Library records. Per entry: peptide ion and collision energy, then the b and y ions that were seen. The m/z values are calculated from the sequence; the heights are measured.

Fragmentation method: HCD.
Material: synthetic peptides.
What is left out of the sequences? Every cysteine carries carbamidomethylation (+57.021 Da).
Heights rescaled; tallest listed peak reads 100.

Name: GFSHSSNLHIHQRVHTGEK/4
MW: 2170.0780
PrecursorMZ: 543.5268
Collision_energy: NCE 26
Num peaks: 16
147.113 20 y1
205.097 11 b2
447.909 19 y11+++
484.223 21 b9++
523.618 11 y13+++
540.765 18 b10++
546.289 31 y9++
581.640 49 y15+++
602.831 39 y10++
609.294 18 b11++
627.326 54 y16+++
656.337 100 y17+++
670.352 12 y6
671.360 22 y11++
675.665 88 b18+++
871.956 18 y15++

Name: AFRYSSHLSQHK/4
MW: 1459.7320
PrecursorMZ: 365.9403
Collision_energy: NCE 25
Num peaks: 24
147.113 8 y1
167.092 1 y4+++
188.111 1 b3++
219.113 1 b2
250.473 1 y6+++
279.484 3 y7+++
284.172 6 y2
306.677 2 y5++
313.158 2 b5++
375.206 5 y6++
375.214 5 b3
414.883 20 y10+++
418.722 30 y7++
425.204 3 b7++
462.238 5 y8++
463.906 100 y11+++
481.746 2 b8++
499.262 16 y4
525.262 2 b9++
543.770 3 y9++
612.346 12 y5
625.309 2 b5
712.341 3 b6
849.400 1 b7

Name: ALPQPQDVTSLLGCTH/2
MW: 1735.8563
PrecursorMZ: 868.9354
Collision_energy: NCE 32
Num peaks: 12
156.077 28 y1
257.124 13 y2
474.177 29 y4
587.261 21 y5
664.319 50 y12++
700.345 12 y6
776.875 14 y14++
787.377 19 y7
888.424 26 y8
987.493 14 y9
1102.520 21 y10
1327.631 100 y12

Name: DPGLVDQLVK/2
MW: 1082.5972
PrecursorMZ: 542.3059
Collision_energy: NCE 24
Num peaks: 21
147.113 15 y1
213.087 19 b2
246.181 6 y2
270.108 38 b3
351.213 1 y6++
359.265 2 y3
383.193 37 b4
407.755 1 y7++
436.266 3 y8++
482.261 16 b5
484.792 42 y9++
487.324 7 y4
597.288 4 b6
602.351 33 y5
701.419 100 y6
725.346 2 b7
814.503 15 y7
838.430 7 b8
871.525 35 y8
937.499 10 b9
968.578 1 y9

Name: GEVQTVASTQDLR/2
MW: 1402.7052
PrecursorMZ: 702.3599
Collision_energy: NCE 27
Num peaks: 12
175.119 10 y1
187.071 22 b2
286.140 14 b3
288.203 13 y2
531.289 7 y4
632.336 10 y5
685.352 12 b7
719.368 34 y6
790.405 100 y7
889.474 43 y8
990.521 52 y9
1118.580 16 y10

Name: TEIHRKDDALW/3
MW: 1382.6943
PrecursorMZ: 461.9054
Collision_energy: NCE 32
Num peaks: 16
205.097 100 y1
231.098 85 b2
318.181 6 y2
344.182 2 b3
440.735 7 b7++
481.241 9 b4
498.249 46 b8++
520.767 5 y8++
533.767 67 b9++
577.309 21 y9++
590.309 53 b10++
637.342 7 b5
641.831 2 y10++
880.464 2 b7
995.490 12 b8
1066.528 10 b9